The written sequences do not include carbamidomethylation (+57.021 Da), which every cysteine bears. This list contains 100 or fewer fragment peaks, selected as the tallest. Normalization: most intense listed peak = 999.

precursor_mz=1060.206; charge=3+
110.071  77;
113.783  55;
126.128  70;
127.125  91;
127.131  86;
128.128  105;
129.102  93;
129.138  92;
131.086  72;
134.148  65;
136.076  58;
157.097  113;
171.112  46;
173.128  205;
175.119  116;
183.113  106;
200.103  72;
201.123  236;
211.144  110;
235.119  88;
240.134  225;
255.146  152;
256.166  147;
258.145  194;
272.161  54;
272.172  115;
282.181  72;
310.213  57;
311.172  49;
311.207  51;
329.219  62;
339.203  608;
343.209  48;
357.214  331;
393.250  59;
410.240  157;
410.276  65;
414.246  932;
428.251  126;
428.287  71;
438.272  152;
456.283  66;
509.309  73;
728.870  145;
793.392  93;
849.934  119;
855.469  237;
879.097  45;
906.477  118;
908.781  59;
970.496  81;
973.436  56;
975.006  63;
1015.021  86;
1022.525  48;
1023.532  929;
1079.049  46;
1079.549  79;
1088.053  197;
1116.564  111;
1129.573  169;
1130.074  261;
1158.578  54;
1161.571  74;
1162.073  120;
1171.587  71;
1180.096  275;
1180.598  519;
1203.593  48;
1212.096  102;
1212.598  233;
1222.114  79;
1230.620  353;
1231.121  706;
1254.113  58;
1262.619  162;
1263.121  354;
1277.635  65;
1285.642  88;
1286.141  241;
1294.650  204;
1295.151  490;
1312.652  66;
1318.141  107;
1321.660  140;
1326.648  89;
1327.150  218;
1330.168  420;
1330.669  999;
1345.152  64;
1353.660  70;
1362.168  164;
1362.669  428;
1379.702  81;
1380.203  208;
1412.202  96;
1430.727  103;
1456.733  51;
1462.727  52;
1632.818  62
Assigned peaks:
y(1)	175.119
y(2)	272.172
y(3)	343.209
y(4)	414.246
y(8)	855.469
y(9)	970.496
y(13)	1456.733
y(13) 2+	728.870
y(14) 2+	793.392
y(15) 2+	849.934
y(16) 2+	906.477
y(17) 2+	975.006
y(18) 2+	1023.532
y(19) 2+	1088.053
y(20) 2+	1161.571
y(22) 2+	1262.619
y(23) 2+	1326.648
y(24) 2+	1362.168
b(2)	157.097
b(3)	256.166
b(4)	357.214
b(5)	456.283
b(22) 2+	1212.096
y(2)-NH3	255.146
y(18)-NH3 2+	1015.021
y(19)-H2O 2+	1079.049
y(19)-NH3 2+	1079.549
y(20)-CH4SO 2+	1129.573
y(22)-CH4SO 2+	1230.620
y(22)-NH3 2+	1254.113
y(23)-CH4SO 2+	1294.650
y(23)-NH3 2+	1318.141
y(24)-CH4SO 2+	1330.168
y(24)-NH3 2+	1353.660
b(4)-H2O	339.203
b(5)-H2O	438.272
b(6)-H2O	509.309
b(12)-H2O	1212.598
b(14)-H2O	1462.727
b(22)-NH3 2+	1203.593
a(2)	129.102
a(4)	329.219
a(5)	428.287
internal VA	171.112
internal VT-CO	173.128
internal VT-H2O	183.113
internal AQ	200.103
internal VT	201.123
internal PH	235.119
internal AAP	240.134
internal GVT	258.145
internal TVA	272.161
immonium H	110.071
y(20)-CH4SO 2+ iso1	1130.074
y(20) 2+ iso1	1162.073
y(22)-CH4SO 2+ iso1	1231.121
y(22) 2+ iso1	1263.121
y(23)-CH4SO 2+ iso1	1295.151
y(23) 2+ iso1	1327.150
y(24)-CH4SO 2+ iso1	1330.669
y(24) 2+ iso1	1362.669
Rank 1: VGVTVAQTTM(+15.99)EPHLLEACVRDVLNDAAPR [0.99]
Bond coverage: 21 of 28 | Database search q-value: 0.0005 | From protein: Glutamine--tRNA ligase (Qars1, Q8BML9) | Taxon: Mus musculus

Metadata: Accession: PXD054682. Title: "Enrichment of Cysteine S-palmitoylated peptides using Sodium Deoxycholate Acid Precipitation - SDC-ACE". Species in the dataset: Acyrthosiphon pisum and Mus musculus. Digestion: trypsin. Precursor fragmentation: HCD.